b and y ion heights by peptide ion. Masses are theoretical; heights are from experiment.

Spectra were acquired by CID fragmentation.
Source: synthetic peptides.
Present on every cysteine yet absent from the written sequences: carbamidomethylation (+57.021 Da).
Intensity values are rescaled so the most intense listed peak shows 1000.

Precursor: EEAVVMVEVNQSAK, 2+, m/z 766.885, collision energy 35
(218.150, 8) y2
(259.092, 24) b2
(305.182, 83) y3
(330.130, 82) b3
(388.201, 14) y7++
(429.198, 177) b4
(433.241, 136) y4
(437.735, 24) y8++
(528.266, 224) b5
(547.283, 454) y5
(602.324, 29) y11++
(637.842, 212) y12++
(646.352, 277) y6
(659.307, 301) b6
(702.364, 79) y13++
(758.375, 1000) b7
(775.394, 673) y7
(874.463, 536) y8
(887.418, 198) b8
(986.486, 276) b9
(1005.503, 802) y9
(1100.529, 123) b10
(1104.572, 659) y10
(1203.640, 53) y11
(1228.588, 143) b11
(1274.677, 65) y12
(1315.620, 74) b12
(1386.657, 77) b13

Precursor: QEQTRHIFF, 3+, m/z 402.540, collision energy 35
(166.086, 727) y1
(258.108, 9) b2
(282.152, 3) y4++
(313.155, 240) y2
(322.162, 20) b5++
(360.203, 26) y5++
(386.167, 44) b3
(390.691, 385) b6++
(410.727, 43) y6++
(426.239, 18) y3
(447.233, 286) b7++
(474.756, 82) y7++
(487.215, 7) b4
(520.767, 1000) b8++
(539.277, 121) y8++
(563.298, 11) y4
(643.316, 4) b5
(719.399, 2) y5
(780.375, 17) b6
(893.459, 2) b7

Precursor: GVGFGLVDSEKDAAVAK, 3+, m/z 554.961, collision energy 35
(157.097, 20) b2
(159.113, 1) y3++
(194.631, 1) y4++
(214.119, 76) b3
(218.150, 7) y2
(230.150, 1) y5++
(317.218, 9) y3
(351.711, 13) y7++
(361.187, 161) b4
(388.255, 5) y4
(416.232, 7) y8++
(418.208, 35) b5
(459.293, 1) y5
(459.748, 139) y9++
(517.262, 108) y10++
(531.293, 56) b6
(545.282, 23) b11++
(566.796, 283) y11++
(574.320, 25) y6
(602.796, 8) b12++
(623.338, 197) y12++
(630.361, 24) b7
(638.314, 5) b13++
(651.849, 1000) y13++
(673.833, 7) b14++
(702.414, 20) y7
(723.367, 11) b15++
(725.383, 292) y14++
(745.388, 43) b8
(758.886, 13) b16++
(803.428, 4) y16++
(831.457, 8) y8
(832.420, 6) b9
(918.489, 3) y9
(961.463, 5) b10
(1033.516, 6) y10
(1132.584, 1) y11

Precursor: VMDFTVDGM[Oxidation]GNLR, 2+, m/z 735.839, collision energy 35
(231.116, 39) b2
(288.203, 82) y2
(332.166, 18) y6++
(346.143, 164) b3
(389.679, 24) y7++
(402.246, 135) y3
(439.213, 45) y8++
(459.267, 254) y4
(489.737, 111) y9++
(493.212, 62) b4
(563.271, 94) y10++
(594.259, 112) b5
(606.303, 96) y5
(620.785, 131) y11++
(663.324, 1000) y6
(686.305, 151) y12++
(693.328, 269) b6
(778.351, 834) y7
(808.355, 312) b7
(865.376, 22) b8
(877.420, 389) y8
(978.467, 338) y9
(1012.411, 78) b9
(1069.433, 29) b10
(1125.536, 115) y10
(1183.476, 61) b11
(1240.563, 197) y11
(1296.560, 119) b12
(1371.603, 6) y12

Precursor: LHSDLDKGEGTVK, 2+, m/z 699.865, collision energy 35
(246.181, 16) y2
(251.150, 174) b2
(338.182, 25) b3
(341.164, 11) b6++
(347.229, 5) y3
(404.250, 40) y4
(405.211, 46) b7++
(417.222, 13) y8++
(453.209, 74) b4
(473.764, 47) y9++
(498.243, 31) b9++
(531.277, 17) y10++
(533.293, 31) y5
(566.293, 80) b5
(574.793, 86) y11++
(577.278, 195) b11++
(590.314, 184) y6
(626.812, 132) b12++
(643.323, 308) y12++
(681.320, 1000) b6
(718.409, 313) y7
(809.415, 90) b7
(833.436, 113) y8
(866.437, 9) b8
(946.520, 87) y9
(995.479, 127) b9
(1061.547, 158) y10
(1148.579, 721) y11
(1153.548, 40) b11
(1252.617, 85) b12
(1285.638, 8) y12